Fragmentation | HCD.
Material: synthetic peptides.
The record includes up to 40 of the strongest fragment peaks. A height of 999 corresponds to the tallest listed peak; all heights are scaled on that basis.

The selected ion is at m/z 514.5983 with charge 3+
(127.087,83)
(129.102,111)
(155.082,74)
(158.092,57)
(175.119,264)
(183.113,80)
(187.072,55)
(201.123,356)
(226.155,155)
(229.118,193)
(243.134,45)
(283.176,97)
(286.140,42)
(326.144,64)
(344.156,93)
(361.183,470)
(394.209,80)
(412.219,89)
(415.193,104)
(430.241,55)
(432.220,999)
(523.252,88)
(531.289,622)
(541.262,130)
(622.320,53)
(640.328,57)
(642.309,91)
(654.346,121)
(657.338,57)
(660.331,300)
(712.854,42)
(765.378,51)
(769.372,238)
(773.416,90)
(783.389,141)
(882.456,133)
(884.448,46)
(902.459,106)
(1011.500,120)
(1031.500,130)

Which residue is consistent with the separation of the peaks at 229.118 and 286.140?
The spacing of 57.022 matches glycine (G), whose residue mass is 57.021.

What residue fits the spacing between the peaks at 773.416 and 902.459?
Here the gap is 129.043, a match for glutamate (E) with its residue mass of 129.043.

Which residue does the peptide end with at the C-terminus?
It is arginine (R).

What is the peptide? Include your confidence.
VEGPKEELEVAGER, near certain

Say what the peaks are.
175.12: y1 +R, 361.18: y3 +GE, 432.22: y4 +A, 531.29: y5 +V, 660.33: y6 +E, 773.42: y7 +L, 902.46: y8 +E, 1031.50: y9 +E, 657.34: y12²⁺ +GPK, 229.12: b2 +VE, 286.14: b3 +G, 640.33: b6 +PKE, 769.37: b7 +E, 882.46: b8 +L, 1011.50: b9 +E, 158.09: y1-NH3, 344.16: y3-NH3, 415.19: y4-NH3, 884.45: y8-H2O, 712.85: y13-H2O²⁺, 622.32: b6-H2O, 201.12: a2, 127.09: internal GP-CO, 155.08: internal GP, 187.07: internal EG, 226.16: internal PK, 243.13: internal EL, 283.18: internal GPK, 412.22: internal EGPK

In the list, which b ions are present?
b2, b3, b6, b7, b8 and b9.

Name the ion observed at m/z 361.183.
The signal at m/z 361.183 is annotated y3: the last 3 residues (GER), charge 1+.